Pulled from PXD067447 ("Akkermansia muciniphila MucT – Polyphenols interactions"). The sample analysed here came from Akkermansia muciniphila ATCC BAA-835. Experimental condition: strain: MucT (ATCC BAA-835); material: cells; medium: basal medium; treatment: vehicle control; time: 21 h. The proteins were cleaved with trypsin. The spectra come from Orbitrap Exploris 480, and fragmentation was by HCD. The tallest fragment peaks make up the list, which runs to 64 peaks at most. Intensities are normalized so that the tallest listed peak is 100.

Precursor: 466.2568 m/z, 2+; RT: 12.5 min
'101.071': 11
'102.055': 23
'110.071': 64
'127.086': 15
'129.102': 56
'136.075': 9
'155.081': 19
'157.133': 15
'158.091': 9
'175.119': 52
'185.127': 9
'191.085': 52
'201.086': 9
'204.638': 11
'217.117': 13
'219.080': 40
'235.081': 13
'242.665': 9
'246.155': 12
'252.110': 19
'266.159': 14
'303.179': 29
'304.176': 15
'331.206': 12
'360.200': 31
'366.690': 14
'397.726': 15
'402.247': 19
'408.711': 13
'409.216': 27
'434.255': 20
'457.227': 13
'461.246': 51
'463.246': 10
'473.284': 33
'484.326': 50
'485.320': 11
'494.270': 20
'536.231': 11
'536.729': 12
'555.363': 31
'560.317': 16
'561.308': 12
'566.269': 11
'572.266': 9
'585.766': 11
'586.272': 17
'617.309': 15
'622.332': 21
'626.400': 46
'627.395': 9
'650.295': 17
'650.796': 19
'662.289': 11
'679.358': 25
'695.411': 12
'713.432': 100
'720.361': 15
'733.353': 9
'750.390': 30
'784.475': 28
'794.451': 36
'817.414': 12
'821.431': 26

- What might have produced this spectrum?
  M[Oxidation]ASAAPVIR, firm, 99%

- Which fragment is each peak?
  175.119 (y1 +R); 484.326 (y4 +PVI); 242.665 (y4 2+); 555.363 (y5 +A); 626.400 (y6 +A); 713.432 (y7 +S); 784.475 (y8 +A); 219.080 (b2 +M[Oxidation]A); 158.091 (y1-NH3); 155.081 (b2-CH4SO); 191.085 (a2); 434.255 (precursor-CH4SO 2+)

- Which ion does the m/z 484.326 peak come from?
  At m/z 484.326: y4, corresponding to the last 4 residues (PVIR), charge 1+.

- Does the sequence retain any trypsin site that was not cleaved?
  None present.

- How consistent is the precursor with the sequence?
  Referenced to the computed m/z of 466.2551, the error is +3.6 ppm.

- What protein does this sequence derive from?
  Hyalurononglucosaminidase (Amuc_0052, B2ULA9), residues 475 to 483.